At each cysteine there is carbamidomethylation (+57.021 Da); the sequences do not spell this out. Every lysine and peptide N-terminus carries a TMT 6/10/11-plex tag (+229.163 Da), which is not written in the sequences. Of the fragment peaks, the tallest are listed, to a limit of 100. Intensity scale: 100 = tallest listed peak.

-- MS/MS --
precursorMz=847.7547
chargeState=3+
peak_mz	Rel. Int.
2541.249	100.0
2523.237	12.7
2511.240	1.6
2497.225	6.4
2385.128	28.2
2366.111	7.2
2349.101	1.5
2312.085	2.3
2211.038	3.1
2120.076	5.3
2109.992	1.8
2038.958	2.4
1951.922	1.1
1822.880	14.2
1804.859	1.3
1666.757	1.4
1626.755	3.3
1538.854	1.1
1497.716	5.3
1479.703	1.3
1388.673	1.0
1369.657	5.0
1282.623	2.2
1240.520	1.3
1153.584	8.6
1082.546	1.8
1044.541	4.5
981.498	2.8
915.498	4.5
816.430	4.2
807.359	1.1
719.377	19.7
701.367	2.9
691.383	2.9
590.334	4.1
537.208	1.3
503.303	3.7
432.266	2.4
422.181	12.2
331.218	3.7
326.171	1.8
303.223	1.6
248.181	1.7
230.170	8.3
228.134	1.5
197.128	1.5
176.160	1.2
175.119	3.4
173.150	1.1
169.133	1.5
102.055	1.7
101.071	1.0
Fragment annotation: 175.119 y1 +R, 422.181 y3 +CS, 537.208 y4 +D, 981.498 y6 +SK, 1082.546 y7 +T, 1153.584 y8 +A, 1282.623 y9 +E, 1369.657 y10 +S, 1497.716 y11 +Q, 1626.755 y12 +E, 1822.880 y14 +PV, 1951.922 y15 +E, 2038.958 y16 +S, 2109.992 y17 +A, 2211.038 y18 +T, 331.218 b1 +T, 432.266 b2 +T, 503.303 b3 +A, 590.334 b4 +S, 719.377 b5 +E, 816.430 b6 +P, 915.498 b7 +V, 1044.541 b8 +E, 1388.673 b11 +QSE, 2120.076 b16, 1479.703 y11-18, 1804.859 y14-18, 701.367 b5-18, 303.223 a1, 691.383 a5, 2541.249 parent, 169.133 internal PV-28, 197.128 internal PV, 326.171 internal EPV, 101.071 Imm-Q, 102.055 Imm-E, 230.170 whole tag
Top hit: TTASEPVEQSEATSKDCSR, probability 99%
PTMs: only the fixed ones
Precursor error: -0.3 ppm
From protein: Pre-mRNA-splicing regulator WTAP (WTAP, Q15007)
Protein's organism: Homo sapiens
Observed mass: 2540.242 Da
Order not shown by the fragments: S14-K15, C17-S18

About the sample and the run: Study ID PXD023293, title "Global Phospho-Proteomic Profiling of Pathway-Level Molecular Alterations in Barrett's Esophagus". Taxonomy: Homo sapiens. Conditions of this sample: material: esophageal biopsy; multiplexed: Barrett's esophagus, paired adjacent normal and non-Barrett's control biopsies. The digestion used trypsin. MS instrument: Q Exactive HF-X. Multiply charged fragments may be listed at their singly charged m/z, since the data were charge-deconvoluted.